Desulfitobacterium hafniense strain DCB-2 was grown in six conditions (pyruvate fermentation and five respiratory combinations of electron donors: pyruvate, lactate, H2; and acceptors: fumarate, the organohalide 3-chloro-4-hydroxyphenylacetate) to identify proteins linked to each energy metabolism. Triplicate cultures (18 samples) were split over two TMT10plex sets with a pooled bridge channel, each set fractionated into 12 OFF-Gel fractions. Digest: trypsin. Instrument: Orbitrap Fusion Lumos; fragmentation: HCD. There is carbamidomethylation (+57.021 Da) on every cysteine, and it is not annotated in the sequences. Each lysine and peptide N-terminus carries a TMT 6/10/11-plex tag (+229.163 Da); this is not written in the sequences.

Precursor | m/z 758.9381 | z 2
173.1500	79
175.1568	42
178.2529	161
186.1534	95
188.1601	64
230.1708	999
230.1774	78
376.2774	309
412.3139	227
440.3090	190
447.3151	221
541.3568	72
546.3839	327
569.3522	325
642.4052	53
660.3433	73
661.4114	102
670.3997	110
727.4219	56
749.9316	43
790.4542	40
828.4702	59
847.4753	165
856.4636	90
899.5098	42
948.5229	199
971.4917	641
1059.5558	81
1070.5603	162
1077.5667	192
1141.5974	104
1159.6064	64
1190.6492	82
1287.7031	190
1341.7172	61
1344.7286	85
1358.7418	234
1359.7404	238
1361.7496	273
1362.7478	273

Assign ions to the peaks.
376.2774 is y1 +K; 447.3151 is y2 +A; 546.3839 is y3 +V; 661.4114 is y4 +D; 790.4542 is y5 +E; 847.4753 is y6 +G; 948.5229 is y7 +T; 1077.5667 is y8 +E; 1190.6492 is y9 +I; 440.3090 is b2 +PI; 569.3522 is b3 +E; 670.3997 is b4 +T; 727.4219 is b5 +G; 856.4636 is b6 +E; 971.4917 is b7 +D; 1070.5603 is b8 +V; 1141.5974 is b9 +A; 1059.5558 is y8-H2O; 412.3139 is a2; 541.3568 is a3; 642.4052 is a4; 828.4702 is a6; 749.9316 is precursor-H2O++; 230.1708 is cleaved tag

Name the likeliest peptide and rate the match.
PIETGEDVAK [0.99]